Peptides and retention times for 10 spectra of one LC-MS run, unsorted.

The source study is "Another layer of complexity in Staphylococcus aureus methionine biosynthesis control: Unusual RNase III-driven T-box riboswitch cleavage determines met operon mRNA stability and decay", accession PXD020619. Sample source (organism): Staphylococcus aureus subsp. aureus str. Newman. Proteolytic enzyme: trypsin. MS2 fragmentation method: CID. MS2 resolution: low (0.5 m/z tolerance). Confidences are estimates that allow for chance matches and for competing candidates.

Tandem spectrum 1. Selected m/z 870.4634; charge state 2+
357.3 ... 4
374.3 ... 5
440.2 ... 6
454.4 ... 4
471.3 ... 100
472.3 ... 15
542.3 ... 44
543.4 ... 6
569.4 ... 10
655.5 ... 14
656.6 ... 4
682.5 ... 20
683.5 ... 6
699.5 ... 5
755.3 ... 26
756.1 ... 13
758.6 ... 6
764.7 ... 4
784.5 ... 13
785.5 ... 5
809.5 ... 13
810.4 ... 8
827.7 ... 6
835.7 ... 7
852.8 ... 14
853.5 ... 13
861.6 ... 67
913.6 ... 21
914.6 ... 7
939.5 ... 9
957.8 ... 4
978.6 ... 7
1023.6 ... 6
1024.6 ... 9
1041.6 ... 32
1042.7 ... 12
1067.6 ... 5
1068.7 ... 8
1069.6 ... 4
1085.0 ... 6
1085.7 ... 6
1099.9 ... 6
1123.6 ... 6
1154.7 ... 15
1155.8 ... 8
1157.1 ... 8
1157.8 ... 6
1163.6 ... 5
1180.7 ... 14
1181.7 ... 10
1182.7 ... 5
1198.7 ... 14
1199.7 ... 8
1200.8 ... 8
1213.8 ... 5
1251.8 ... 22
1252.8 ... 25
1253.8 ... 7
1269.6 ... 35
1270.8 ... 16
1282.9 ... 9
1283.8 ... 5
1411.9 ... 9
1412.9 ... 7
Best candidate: QSIEQLQEELAPNLK
Estimated confidence: 0.99
What each peak is: [(357.3, "y3-NH3"), (374.3, "y3"), (440.2, "b4-H2O"), (454.4, "y4-NH3"), (471.3, "y4"), (472.3, "y4 iso1"), (542.3, "y5"), (543.4, "y5 iso1"), (569.4, "b5-NH3"), (655.5, "y6"), (656.6, "y6 iso1"), (682.5, "b6-NH3"), (683.5, "b6-NH3 iso1"), (699.5, "b6"), (784.5, "y7"), (785.5, "y7 iso1"), (809.5, "b7-H2O"), (861.6, "prec-H2O^2"), (913.6, "y8"), (914.6, "y8 iso1"), (939.5, "b8-NH3"), (1023.6, "y9-H2O"), (1024.6, "y9-NH3"), (1041.6, "y9"), (1042.7, "y9 iso1"), (1067.6, "b9-H2O"), (1068.7, "b9-NH3"), (1069.6, "b9-NH3 iso1"), (1085.7, "b9"), (1154.7, "y10"), (1155.8, "y10 iso1"), (1180.7, "b10-H2O"), (1181.7, "b10-H2O iso1"), (1198.7, "b10"), (1199.7, "b10 iso1"), (1251.8, "b11-H2O"), (1252.8, "b11-NH3"), (1253.8, "b11-NH3 iso1"), (1269.6, "b11"), (1270.8, "b11 iso1"), (1282.9, "y11"), (1283.8, "y11 iso1"), (1411.9, "y12"), (1412.9, "y12 iso1")]
Eluted at 109.4 min

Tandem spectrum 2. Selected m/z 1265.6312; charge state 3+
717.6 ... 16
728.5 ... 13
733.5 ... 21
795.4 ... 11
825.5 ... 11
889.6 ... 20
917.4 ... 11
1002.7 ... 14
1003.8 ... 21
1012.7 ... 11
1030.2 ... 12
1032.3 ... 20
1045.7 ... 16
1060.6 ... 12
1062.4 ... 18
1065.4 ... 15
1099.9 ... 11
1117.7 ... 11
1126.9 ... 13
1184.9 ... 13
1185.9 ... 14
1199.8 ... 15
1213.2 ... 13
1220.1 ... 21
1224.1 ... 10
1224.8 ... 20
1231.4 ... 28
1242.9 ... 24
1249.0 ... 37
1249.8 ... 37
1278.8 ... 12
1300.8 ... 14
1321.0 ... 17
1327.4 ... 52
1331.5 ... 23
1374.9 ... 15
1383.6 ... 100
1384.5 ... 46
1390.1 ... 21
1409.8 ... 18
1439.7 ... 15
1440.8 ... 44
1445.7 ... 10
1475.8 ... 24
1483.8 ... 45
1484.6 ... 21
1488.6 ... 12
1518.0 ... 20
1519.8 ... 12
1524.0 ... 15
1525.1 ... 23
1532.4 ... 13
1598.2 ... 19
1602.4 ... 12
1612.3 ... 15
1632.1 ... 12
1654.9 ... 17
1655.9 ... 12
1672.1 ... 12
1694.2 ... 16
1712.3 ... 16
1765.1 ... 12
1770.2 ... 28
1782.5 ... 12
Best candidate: EKDDNDLSILVGGAGFTGVEFLGELTDRIPELC(cam)SK
Estimated confidence: 0.99
What each peak is: [(733.5, "y6"), (889.6, "y15^2 or a8"), (917.4, "b8"), (1002.7, "y8"), (1003.8, "y17^2"), (1032.3, "y18^2"), (1117.7, "y9"), (1184.9, "y21^2"), (1220.1, "y22^2"), (1242.9, "b11"), (1249.0, "y23^2"), (1383.6, "y26^2"), (1409.8, "b14-H2O"), (1483.8, "y28^2"), (1518.0, "y13"), (1632.1, "b16"), (1712.3, "y32^2")]
Eluted at 147.9 min

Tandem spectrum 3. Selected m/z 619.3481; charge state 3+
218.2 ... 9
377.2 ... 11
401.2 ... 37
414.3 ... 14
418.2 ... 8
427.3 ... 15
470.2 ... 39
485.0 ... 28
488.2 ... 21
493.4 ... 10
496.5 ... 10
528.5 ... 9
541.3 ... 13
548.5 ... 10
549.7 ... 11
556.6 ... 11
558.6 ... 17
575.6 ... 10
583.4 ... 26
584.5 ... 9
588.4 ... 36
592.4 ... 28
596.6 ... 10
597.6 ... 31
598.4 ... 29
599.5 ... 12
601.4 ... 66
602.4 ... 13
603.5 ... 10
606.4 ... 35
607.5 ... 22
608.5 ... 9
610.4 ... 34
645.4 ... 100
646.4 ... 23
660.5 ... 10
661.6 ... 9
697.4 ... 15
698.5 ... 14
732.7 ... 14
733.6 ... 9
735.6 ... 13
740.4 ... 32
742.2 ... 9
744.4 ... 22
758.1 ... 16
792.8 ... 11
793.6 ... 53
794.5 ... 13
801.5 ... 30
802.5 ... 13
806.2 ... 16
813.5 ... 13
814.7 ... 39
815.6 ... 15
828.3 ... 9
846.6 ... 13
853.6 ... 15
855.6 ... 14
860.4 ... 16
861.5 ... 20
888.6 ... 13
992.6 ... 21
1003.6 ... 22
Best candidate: MNKPIGVIDSGVGGLTVAK
Estimated confidence: 0.99
What each peak is: [(218.2, "y2"), (401.2, "y9^2"), (427.3, "b8^2"), (485.0, "b9^2"), (528.5, "b10^2"), (588.4, "y6"), (606.4, "b12^2"), (645.4, "y7"), (646.4, "y7 iso1"), (740.4, "b7"), (742.2, "y16^2"), (744.4, "y8"), (801.5, "y9"), (802.5, "y9 iso1"), (806.2, "y17^2"), (846.6, "b18-H2O^2"), (853.6, "b8"), (855.6, "b18^2"), (888.6, "y10"), (1003.6, "y11")]
Eluted at 81.5 min

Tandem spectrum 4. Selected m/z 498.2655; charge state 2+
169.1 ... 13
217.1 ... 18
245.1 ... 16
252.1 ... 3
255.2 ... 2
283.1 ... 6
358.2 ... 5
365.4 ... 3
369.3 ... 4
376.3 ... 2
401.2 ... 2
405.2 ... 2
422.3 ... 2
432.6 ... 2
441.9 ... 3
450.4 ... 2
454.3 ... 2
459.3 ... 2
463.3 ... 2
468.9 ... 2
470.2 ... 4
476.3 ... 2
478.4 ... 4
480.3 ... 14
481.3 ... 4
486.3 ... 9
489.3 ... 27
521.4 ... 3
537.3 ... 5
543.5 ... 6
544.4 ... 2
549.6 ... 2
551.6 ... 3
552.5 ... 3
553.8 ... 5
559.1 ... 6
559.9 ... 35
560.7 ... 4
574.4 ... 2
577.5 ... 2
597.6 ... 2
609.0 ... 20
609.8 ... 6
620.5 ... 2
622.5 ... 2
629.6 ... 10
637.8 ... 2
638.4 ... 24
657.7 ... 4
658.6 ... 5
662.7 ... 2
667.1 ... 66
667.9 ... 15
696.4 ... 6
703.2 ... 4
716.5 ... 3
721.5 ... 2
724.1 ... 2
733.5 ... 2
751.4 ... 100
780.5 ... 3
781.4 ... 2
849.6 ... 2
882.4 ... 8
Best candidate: LMLTDFQK
Estimated confidence: 0.99
What each peak is: [(217.1, "a2"), (245.1, "b2"), (358.2, "b3"), (405.2, "y3-NH3"), (422.3, "y3"), (459.3, "b4"), (489.3, "prec-H2O^2"), (537.3, "y4"), (638.4, "y5"), (751.4, "y6"), (882.4, "y7")]
Eluted at 84.9 min

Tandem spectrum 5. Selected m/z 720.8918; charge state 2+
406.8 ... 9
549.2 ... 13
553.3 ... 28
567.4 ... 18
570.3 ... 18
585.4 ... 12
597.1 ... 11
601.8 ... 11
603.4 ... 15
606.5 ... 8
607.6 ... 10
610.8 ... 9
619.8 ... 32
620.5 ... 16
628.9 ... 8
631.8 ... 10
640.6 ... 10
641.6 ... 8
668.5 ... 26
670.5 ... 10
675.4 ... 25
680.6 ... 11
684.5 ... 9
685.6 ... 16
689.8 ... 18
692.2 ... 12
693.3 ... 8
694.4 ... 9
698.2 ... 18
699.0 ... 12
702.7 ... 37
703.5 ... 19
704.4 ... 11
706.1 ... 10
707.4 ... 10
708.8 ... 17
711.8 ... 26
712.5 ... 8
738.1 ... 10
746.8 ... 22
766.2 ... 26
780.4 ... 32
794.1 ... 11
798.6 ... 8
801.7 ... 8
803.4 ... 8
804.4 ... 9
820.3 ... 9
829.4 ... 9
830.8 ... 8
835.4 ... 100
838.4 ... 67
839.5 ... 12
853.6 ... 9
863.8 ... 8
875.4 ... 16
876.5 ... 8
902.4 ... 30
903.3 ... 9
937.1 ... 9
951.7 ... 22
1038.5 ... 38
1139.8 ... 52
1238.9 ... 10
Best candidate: TTVTSLIGDMFKK
Estimated confidence: 0.99
What each peak is: [(553.3, "y4"), (585.4, "b6-H2O"), (603.4, "b6"), (619.8, "y11^2"), (668.5, "y5"), (670.5, "y12^2"), (838.4, "y7"), (839.5, "y7 iso1"), (951.7, "y8"), (1038.5, "y9"), (1139.8, "y10"), (1238.9, "y11")]
Eluted at 114.6 min

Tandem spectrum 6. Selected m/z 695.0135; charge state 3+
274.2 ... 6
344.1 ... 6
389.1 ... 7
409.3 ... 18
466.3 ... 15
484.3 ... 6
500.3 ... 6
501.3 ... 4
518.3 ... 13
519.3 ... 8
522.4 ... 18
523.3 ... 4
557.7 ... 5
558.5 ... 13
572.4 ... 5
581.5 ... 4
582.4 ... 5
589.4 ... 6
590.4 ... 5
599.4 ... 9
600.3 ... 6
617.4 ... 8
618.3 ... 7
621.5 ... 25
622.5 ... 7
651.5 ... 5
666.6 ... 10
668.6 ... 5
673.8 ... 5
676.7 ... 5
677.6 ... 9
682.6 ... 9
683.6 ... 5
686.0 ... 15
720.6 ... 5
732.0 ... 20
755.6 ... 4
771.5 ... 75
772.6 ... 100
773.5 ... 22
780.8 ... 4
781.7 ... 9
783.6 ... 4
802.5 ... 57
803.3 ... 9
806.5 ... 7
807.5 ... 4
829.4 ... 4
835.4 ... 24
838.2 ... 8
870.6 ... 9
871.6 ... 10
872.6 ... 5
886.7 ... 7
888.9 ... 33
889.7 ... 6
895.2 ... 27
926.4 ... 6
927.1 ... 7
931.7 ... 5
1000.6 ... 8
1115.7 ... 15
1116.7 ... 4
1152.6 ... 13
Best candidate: YMNDEKIEEPNVVLPHR
Estimated confidence: 0.99
What each peak is: [(409.3, "y3 or b3"), (466.3, "y8^2"), (522.4, "y4"), (523.3, "y4 iso1"), (621.5, "y5"), (622.5, "y5 iso1"), (682.6, "b11^2"), (720.6, "y6"), (732.0, "b12^2"), (771.5, "y13-H2O^2"), (772.6, "b13-H2O^2"), (780.8, "y13^2"), (781.7, "b13^2"), (838.2, "b14^2 or y14^2"), (895.2, "y15^2"), (931.7, "y8"), (1152.6, "b9")]
Eluted at 71.5 min

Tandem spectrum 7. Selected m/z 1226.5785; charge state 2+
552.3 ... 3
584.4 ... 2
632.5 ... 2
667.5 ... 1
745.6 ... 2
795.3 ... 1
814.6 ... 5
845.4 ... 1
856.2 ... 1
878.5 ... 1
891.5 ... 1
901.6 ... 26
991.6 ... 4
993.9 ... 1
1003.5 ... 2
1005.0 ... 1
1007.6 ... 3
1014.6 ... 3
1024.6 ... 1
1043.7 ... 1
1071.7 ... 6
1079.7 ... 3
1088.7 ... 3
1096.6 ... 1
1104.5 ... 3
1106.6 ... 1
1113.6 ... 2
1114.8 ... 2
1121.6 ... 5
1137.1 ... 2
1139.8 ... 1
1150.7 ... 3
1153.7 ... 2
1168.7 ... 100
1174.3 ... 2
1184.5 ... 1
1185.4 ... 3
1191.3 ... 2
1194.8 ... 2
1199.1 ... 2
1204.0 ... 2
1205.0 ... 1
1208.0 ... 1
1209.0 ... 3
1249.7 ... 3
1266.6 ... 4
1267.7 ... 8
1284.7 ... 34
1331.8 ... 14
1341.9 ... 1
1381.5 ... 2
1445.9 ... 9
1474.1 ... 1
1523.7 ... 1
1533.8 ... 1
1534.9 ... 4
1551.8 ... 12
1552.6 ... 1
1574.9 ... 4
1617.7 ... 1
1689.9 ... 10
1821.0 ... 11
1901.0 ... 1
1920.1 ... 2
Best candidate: YIQQVMDENYPGISFDTIYR
Estimated confidence: 0.99
What each peak is: [(552.3, "y4"), (632.5, "b5"), (667.5, "y5"), (814.6, "y6"), (901.6, "y7"), (1007.6, "b8"), (1014.6, "y8"), (1071.7, "y9"), (1079.7, "y18-H2O^2"), (1088.7, "y18^2"), (1104.5, "b9-NH3"), (1121.6, "b9"), (1150.7, "y10-H2O"), (1168.7, "y10"), (1266.6, "b10-H2O"), (1267.7, "b10-NH3"), (1284.7, "b10"), (1331.8, "y11"), (1445.9, "y12"), (1534.9, "b13-NH3"), (1551.8, "b13"), (1552.6, "b13 iso1"), (1574.9, "y13"), (1689.9, "y14"), (1821.0, "y15"), (1901.0, "b16")]
Eluted at 126.7 min

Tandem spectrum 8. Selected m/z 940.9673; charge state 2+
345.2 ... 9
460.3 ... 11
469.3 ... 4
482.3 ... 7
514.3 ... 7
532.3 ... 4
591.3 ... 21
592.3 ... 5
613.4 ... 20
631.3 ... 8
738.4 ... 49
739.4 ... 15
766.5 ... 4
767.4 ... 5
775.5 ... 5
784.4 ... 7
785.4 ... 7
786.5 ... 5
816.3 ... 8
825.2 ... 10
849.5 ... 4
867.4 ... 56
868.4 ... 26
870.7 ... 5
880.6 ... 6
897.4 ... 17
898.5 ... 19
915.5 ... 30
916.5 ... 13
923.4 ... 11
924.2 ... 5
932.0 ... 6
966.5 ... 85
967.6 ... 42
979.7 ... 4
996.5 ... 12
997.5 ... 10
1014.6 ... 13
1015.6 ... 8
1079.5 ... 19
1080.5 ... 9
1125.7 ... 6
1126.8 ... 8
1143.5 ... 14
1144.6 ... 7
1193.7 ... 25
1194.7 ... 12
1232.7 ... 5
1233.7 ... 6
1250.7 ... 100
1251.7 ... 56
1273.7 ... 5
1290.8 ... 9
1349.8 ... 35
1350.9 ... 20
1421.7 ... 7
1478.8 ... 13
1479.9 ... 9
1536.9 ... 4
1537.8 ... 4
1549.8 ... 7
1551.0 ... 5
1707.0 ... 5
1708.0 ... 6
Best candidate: MTVAEVGNIVEFMDGLR
Estimated confidence: 0.99
What each peak is: [(345.2, "y3"), (460.3, "y4"), (514.3, "b5-H2O"), (532.3, "b5"), (591.3, "y5"), (592.3, "y5 iso1"), (613.4, "b6-H2O"), (631.3, "b6"), (738.4, "y6"), (739.4, "y6 iso1"), (766.5, "y14-H2O^2"), (775.5, "y14^2"), (784.4, "b8-H2O"), (785.4, "b8-NH3"), (825.2, "y15^2"), (849.5, "y7-H2O"), (867.4, "y7"), (868.4, "y7 iso1"), (897.4, "b9-H2O"), (898.5, "b9-NH3"), (915.5, "b9"), (916.5, "b9 iso1"), (932.0, "prec-H2O^2"), (966.5, "y8"), (967.6, "y8 iso1"), (996.5, "b10-H2O"), (1014.6, "b10"), (1015.6, "b10 iso1"), (1079.5, "y9"), (1080.5, "y9 iso1"), (1125.7, "b11-H2O"), (1143.5, "b11"), (1144.6, "b11 iso1"), (1193.7, "y10"), (1194.7, "y10 iso1"), (1232.7, "y11-H2O"), (1233.7, "y11-NH3"), (1250.7, "y11"), (1251.7, "y11 iso1"), (1273.7, "b12-NH3"), (1290.8, "b12"), (1349.8, "y12"), (1350.9, "y12 iso1"), (1421.7, "b13"), (1478.8, "y13"), (1479.9, "y13 iso1"), (1536.9, "b14"), (1537.8, "b14 iso1"), (1549.8, "y14"), (1551.0, "y14 iso1"), (1707.0, "b16"), (1708.0, "b16 iso1")]
Eluted at 143.3 min

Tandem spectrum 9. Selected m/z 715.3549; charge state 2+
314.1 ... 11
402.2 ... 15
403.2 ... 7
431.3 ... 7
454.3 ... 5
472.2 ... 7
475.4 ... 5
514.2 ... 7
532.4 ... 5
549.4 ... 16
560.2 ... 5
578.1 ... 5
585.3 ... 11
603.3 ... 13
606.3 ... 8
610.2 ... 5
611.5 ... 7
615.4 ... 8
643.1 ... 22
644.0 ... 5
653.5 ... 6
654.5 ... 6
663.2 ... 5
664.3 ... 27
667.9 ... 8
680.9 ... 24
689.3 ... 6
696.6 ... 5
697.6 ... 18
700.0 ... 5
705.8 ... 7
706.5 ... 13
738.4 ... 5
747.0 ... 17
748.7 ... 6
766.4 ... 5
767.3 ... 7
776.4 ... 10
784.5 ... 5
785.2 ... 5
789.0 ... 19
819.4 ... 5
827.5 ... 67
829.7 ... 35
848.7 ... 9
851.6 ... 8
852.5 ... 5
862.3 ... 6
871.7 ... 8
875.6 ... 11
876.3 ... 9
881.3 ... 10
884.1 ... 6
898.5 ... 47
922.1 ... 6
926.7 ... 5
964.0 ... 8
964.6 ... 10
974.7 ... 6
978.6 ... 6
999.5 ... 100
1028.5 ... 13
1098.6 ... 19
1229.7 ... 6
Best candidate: ISMVTAYDFPSAK
Estimated confidence: 0.99
What each peak is: [(314.1, "b3-H2O"), (402.2, "y4"), (431.3, "b4"), (514.2, "b5-H2O"), (549.4, "y5"), (585.3, "b6-H2O"), (603.3, "b6"), (615.4, "y11^2"), (664.3, "y6"), (706.5, "prec-H2O^2"), (766.4, "b7"), (827.5, "y7"), (881.3, "b8"), (898.5, "y8"), (999.5, "y9"), (1028.5, "b9"), (1098.6, "y10"), (1229.7, "y11")]
Eluted at 92.5 min

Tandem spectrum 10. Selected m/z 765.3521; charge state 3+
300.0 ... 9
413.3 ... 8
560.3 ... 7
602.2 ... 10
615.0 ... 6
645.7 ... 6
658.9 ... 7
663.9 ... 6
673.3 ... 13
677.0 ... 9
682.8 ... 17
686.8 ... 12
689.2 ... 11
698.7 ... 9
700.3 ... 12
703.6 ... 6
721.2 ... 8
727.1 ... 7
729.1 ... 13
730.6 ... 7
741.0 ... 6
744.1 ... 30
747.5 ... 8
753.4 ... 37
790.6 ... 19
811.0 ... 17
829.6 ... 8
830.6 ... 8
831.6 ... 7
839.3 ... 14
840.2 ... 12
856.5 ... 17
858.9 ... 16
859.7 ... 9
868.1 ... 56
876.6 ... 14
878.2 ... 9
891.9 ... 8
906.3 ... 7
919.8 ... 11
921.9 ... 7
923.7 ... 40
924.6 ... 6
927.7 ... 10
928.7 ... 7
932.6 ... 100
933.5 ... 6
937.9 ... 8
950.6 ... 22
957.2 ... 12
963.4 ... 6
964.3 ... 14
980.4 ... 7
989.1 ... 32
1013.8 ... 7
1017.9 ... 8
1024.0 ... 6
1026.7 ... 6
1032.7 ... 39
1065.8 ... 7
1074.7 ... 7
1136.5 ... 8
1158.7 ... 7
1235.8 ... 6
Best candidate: DDSLENTFHVWC(cam)TSDNLLK
Estimated confidence: 0.99
What each peak is: [(300.0, "b3-H2O"), (413.3, "b4-H2O"), (560.3, "b5"), (602.2, "y5"), (663.9, "b11-H2O^2"), (673.3, "b11^2"), (686.8, "y11^2"), (689.2, "y6"), (727.1, "y18^3"), (744.1, "b12-H2O^2"), (790.6, "y7"), (811.0, "y13^2"), (858.9, "y14-H2O^2"), (868.1, "y14^2"), (923.7, "y15-H2O^2"), (932.6, "y15^2"), (950.6, "y8"), (989.1, "y16^2"), (1017.9, "b17^2"), (1032.7, "y17^2"), (1074.7, "b18^2"), (1136.5, "y9"), (1158.7, "b10"), (1235.8, "y10")]
Eluted at 131.6 min